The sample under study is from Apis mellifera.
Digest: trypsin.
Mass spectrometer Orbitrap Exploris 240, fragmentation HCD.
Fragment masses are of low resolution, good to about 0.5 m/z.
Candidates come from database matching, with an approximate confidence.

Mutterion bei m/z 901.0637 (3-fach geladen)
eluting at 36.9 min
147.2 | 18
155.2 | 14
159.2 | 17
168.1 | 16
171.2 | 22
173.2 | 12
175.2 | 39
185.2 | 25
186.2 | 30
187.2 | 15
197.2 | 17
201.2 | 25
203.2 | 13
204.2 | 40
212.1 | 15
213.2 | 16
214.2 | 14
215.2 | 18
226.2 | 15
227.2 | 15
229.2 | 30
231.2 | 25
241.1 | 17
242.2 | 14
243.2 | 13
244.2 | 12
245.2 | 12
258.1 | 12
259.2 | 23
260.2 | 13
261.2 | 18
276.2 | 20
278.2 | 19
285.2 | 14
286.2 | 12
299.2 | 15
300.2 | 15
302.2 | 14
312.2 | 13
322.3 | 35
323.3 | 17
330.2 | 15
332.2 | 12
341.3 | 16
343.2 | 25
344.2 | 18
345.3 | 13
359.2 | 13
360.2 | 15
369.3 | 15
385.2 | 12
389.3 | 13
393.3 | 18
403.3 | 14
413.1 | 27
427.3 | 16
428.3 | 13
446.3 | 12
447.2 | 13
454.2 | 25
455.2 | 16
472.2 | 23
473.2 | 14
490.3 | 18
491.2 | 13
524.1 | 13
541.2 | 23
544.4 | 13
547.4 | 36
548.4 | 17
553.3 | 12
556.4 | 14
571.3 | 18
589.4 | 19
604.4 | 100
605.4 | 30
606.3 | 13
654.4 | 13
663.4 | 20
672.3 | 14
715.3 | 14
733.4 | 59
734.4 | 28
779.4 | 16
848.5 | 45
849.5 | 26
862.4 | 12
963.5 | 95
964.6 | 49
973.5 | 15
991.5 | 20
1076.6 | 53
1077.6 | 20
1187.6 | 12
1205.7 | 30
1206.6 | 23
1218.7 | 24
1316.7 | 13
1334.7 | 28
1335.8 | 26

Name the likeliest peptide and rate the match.
TGTTEVTGDEYNVEELDDEGPGAFR
How sure: very strong, 99%

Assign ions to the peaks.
[(159.2, "b2"), (175.2, "y1"), (322.3, "y2"), (343.2, "b4-H2O"), (393.3, "y3"), (472.2, "b5-H2O"), (490.3, "b5"), (547.4, "y5"), (548.4, "y5 isotope"), (589.4, "b6"), (604.4, "y6"), (605.4, "y6 isotope"), (733.4, "y7"), (734.4, "y7 isotope"), (848.5, "y8"), (849.5, "y8 isotope"), (862.4, "b9"), (963.5, "y9"), (964.6, "y9 isotope"), (973.5, "b10-H2O"), (991.5, "b10"), (1076.6, "y10"), (1077.6, "y10 isotope"), (1187.6, "y11-H2O"), (1205.7, "y11"), (1206.6, "y11 isotope"), (1334.7, "y12"), (1335.8, "y12 isotope")]

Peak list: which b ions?
b2, b5, b6, b9 and b10.